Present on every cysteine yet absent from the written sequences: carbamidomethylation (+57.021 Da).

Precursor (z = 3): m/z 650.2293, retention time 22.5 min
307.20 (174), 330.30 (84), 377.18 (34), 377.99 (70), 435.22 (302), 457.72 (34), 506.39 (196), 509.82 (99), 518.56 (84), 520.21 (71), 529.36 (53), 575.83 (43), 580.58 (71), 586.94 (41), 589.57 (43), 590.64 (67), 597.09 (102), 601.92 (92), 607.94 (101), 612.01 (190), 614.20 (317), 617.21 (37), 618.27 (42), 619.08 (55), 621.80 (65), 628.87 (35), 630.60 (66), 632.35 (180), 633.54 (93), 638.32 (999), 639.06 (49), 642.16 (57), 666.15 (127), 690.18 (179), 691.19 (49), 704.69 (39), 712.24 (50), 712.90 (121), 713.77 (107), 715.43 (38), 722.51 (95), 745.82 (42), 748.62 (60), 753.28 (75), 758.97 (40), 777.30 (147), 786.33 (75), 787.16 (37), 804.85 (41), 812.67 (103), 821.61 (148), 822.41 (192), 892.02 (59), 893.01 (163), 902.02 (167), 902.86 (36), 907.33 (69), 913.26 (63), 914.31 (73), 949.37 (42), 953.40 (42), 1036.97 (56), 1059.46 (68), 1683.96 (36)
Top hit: PNCSCASDGSCSCAGACK [firm]
Modified residues: only the fixed ones; Elemental formula: C69H113N25O31S5; Calculated mass: 1947.6638 Da; Mass error: +1.2 ppm; Matched intensity: 41%; Species: Mus musculus; Measured neutral mass: 1947.666 Da; Termini: one end was not made by the enzyme; Stretches of unproven order: P1-S4
Marked peaks:
307.20 174 y2
330.30 84 ?
377.18 34 y7(2+)
377.99 70 ?
435.22 302 y4
457.72 34 ?
506.39 196 y5
509.82 99 b10-18(2+)
518.56 84 b10(2+)
520.21 71 y10-18(2+)
529.36 53 y10(2+)
575.83 43 ?
580.58 71 ?
586.94 41 y11(2+)
589.57 43 ?
590.64 67 ?
597.09 102 ?
601.92 92 ?
607.94 101 ?
612.01 190 ?
614.20 317 ?
617.21 37 ?
618.27 42 ?
619.08 55 b5
621.80 65 ?
628.87 35 ?
630.60 66 y12(2+)
632.35 180 ?
633.54 93 ?
638.32 999 ?
639.06 49 ?
642.16 57 b12(2+)
666.15 127 y6 or y13(2+)
690.18 179 b6
691.19 49 b6 isotope
704.69 39 ?
712.24 50 ?
712.90 121 ?
713.77 107 ?
715.43 38 ?
722.51 95 b13(2+)
745.82 42 y14(2+)
748.62 60 ?
753.28 75 y7
758.97 40 ?
777.30 147 b7
786.33 75 b15(2+)
787.16 37 ?
804.85 41 ?
812.67 103 b16-18(2+)
821.61 148 b16(2+)
822.41 192 ?
892.02 59 ?
893.01 163 b17-18(2+)
902.02 167 b17(2+)
902.86 36 ?
907.33 69 ?
913.26 63 y8
914.31 73 ?
949.37 42 b9
953.40 42 ?
1036.97 56 ?
1059.46 68 ?
1683.96 36 ?

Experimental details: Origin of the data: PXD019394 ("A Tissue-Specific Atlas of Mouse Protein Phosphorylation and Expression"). The sample analysed here came from Mus musculus. Sample conditions: run type: fraction series; material: testis; extract: phosphopeptides, SCX-IMAC enrichment; fraction: 3. Enzyme used for proteolysis: trypsin. Spectra from LTQ Orbitrap, fragmentation method CID. Fragment m/z values are accurate only to about 0.5.